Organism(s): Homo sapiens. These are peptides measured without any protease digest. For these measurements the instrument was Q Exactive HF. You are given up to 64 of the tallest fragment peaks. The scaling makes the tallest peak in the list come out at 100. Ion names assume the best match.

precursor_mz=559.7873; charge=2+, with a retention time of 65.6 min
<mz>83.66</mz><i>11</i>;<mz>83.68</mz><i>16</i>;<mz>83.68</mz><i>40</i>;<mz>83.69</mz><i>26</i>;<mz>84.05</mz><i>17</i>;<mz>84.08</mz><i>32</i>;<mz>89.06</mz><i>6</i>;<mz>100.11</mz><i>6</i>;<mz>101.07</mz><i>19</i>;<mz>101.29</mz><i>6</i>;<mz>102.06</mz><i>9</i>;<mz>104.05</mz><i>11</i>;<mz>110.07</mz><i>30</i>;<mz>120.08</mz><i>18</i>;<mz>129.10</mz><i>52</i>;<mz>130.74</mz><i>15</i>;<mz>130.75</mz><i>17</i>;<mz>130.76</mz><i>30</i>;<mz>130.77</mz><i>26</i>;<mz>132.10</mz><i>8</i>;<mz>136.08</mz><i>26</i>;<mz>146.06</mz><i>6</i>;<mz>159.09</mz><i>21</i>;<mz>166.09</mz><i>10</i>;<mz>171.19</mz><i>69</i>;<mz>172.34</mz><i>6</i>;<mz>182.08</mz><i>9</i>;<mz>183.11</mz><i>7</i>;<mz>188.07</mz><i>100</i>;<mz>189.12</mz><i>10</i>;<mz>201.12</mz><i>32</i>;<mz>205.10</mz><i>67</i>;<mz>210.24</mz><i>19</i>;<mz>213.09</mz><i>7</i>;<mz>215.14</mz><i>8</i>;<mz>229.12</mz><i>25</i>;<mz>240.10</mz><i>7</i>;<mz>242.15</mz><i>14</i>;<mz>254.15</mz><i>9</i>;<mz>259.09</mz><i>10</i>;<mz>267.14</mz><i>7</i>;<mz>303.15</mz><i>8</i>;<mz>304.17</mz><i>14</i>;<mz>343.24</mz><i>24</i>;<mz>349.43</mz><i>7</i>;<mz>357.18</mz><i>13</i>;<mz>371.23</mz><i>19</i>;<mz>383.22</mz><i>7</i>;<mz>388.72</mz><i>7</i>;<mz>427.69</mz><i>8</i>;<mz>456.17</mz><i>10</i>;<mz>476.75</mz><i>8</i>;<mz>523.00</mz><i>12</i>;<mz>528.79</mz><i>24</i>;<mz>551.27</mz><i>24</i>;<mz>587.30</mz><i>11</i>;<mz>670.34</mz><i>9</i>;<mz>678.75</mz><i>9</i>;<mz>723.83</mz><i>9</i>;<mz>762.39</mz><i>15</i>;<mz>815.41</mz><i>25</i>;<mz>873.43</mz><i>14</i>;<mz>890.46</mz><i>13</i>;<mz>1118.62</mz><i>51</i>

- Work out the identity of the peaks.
  84.05  Imm-E-H2O
84.08  Imm-K-NH3
101.07  Imm-Q
102.06  Imm-E
104.05  Imm-M
159.09  Imm-W
201.12  a2
205.10  y1
229.12  b2
304.17  y2
357.18  b3
762.39  y6
815.41  b7
873.43  y7-NH3
890.46  y7

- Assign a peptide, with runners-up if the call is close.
  1. VEQMKAQVW (confident, 99%)

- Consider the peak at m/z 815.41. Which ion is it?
  At m/z 815.41: b7, corresponding to the first 7 residues (VEQMKAQ), charge 1+.

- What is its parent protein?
  Phosphatidylinositol 4,5-bisphosphate 3-kinase catalytic subunit gamma isoform (PIK3CG, P48736), residues 67 to 75.

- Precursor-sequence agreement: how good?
  Calculated m/z: 559.7868; error: +0.9 ppm.

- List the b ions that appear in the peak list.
  b2, b3 and b7.